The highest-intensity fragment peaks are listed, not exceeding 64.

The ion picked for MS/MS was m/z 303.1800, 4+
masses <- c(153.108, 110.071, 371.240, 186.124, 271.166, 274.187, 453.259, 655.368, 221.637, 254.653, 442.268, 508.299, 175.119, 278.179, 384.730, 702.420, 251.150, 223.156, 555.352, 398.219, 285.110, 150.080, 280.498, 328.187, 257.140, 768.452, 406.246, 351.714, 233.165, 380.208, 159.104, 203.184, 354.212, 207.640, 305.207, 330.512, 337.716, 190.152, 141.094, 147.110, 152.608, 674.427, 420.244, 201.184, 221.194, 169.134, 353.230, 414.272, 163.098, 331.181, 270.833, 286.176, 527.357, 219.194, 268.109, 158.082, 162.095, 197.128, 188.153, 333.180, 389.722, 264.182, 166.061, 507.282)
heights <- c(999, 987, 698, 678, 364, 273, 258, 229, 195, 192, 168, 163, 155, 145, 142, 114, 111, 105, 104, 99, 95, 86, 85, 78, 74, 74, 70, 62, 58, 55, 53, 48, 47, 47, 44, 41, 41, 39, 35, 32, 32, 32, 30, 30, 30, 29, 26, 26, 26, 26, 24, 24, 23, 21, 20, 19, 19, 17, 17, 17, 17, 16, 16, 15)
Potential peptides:
* (+304.21)-HLFHPVR	90%
PTMs: an iTRAQ 8-plex tag on the N-terminus; Monoisotopic mass: 1208.7085 Da; Precursor mass error: -14.5 ppm; Bonds covered: 6 of 6; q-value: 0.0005; Observed mass: 1208.691 Da; Stretches of unproven order: none
Annotation: 110.071 H immonium | 169.134 internal-PV-CO | 175.119 y1+ | 186.124 y3++ | 197.128 internal-PV | 221.637 b1++ | 254.653 y4++ | 274.187 y2+ | 278.179 b2++ | 280.498 b4+++ | 328.187 y5++ | 351.714 b3++ | 353.230 y3-H2O+ | 354.212 y3-NH3+ | 371.240 y3+ | 384.730 y6++ | 398.219 internal-LFH | 414.272 a1+ | 420.244 b4++ | 442.268 b1+ | 508.299 y4+ | 527.357 a2+ | 555.352 b2+ | 655.368 y5+ | 674.427 a3+ | 702.420 b3+ | 768.452 y6+

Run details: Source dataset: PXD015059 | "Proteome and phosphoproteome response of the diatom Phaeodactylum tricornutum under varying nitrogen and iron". Organism(s): Phaeodactylum tricornutum. Recorded for this sample: material: cells. Enzyme used for proteolysis: trypsin. The measurements were made on LTQ Orbitrap Velos.